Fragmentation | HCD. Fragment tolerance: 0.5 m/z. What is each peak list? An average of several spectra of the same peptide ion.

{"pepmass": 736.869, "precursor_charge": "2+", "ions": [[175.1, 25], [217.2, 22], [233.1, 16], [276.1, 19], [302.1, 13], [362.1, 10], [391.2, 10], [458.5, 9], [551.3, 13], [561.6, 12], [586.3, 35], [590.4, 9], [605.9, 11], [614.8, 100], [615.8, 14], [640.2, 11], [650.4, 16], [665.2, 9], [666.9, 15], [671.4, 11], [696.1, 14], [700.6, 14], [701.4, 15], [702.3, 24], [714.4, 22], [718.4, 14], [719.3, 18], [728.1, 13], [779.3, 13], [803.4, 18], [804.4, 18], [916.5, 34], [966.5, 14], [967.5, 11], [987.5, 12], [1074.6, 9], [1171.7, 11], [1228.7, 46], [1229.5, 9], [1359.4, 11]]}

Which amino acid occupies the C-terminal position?
Arginine, R.

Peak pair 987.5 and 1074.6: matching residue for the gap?
The two peaks differ by 87.1; this matches serine (S), residue mass 87.0.

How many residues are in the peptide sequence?
Residue count: 14.

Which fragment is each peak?
175.1 y1; 551.3 y5; 650.4 y6; 779.3 y7; 916.5 y8; 987.5 y9; 1074.6 y10; 1171.7 y11; 586.3 y11²⁺; 1228.7 y12; 614.8 y12²⁺; 671.4 y13²⁺; 302.1 b3; 605.9 y12-H2O²⁺; 217.2 a2; 728.1 parent-H2O²⁺; 1229.5 y12 13C

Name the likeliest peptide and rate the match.
MIGPSAHEVGVGYR - firm

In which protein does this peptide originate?
Fe(3+) dicitrate transport protein FecA (fecA, P13036), residues 429 to 442.